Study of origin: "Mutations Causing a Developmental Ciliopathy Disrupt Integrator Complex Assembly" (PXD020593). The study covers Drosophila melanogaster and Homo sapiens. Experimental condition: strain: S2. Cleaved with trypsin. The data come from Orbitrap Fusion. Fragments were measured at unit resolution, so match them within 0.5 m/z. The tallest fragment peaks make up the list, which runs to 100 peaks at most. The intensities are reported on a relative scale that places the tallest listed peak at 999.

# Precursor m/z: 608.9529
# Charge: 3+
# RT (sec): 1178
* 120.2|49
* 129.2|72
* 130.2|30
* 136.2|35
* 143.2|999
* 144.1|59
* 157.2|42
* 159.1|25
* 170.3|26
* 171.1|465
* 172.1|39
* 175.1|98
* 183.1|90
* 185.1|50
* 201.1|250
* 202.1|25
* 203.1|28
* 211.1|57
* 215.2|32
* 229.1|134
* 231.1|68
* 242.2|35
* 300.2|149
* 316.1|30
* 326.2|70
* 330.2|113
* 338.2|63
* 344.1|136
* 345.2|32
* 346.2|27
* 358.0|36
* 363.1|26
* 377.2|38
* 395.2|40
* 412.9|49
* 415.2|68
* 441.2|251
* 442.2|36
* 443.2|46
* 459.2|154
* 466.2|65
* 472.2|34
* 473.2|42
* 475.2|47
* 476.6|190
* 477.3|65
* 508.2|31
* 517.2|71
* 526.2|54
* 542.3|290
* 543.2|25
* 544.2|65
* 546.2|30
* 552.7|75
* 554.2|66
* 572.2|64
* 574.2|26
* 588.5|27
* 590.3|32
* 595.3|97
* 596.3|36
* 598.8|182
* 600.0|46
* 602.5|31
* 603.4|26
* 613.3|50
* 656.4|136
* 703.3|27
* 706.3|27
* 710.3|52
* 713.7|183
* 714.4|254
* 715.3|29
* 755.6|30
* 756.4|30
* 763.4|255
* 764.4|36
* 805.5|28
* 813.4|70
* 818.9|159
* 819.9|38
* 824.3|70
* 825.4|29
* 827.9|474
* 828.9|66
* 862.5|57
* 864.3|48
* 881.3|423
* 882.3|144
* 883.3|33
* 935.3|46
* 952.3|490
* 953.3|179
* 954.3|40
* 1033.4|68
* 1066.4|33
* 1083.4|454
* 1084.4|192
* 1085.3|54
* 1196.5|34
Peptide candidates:
1. AVEVDDIMAGNDEKYR | 0.99
Monoisotopic mass: 1823.8360 Da | Precursor mass error: +0.5 ppm | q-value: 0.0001 | Stretches of unproven order: A1-V2
Marked peaks: 143.2 [a2], 952.3 [y8], 827.9 [y14(2+)], 171.1 [b2], 1083.4 [y9], 881.3 [y7], 542.3 [y9(2+)], 763.4 [y13(2+)], 441.2 [y7(2+)], 1084.4 [y9 isotope], 476.6 [y8(2+)], 713.7 [y12(2+)], 598.8 [y10(2+)], 953.3 [y8 isotope], 818.9 [y14-H2O(2+)], 300.2 [b3], 882.3 [y7 isotope], 656.4 [y11(2+)], 175.1 [y1], 595.3 [y4], 824.3 [y6], 466.2 [y3], 338.2 [y2], 710.3 [y5], 596.3 [y4 isotope], 136.2 [immonium Y], 1196.5 [y10], 825.4 [y6 isotope]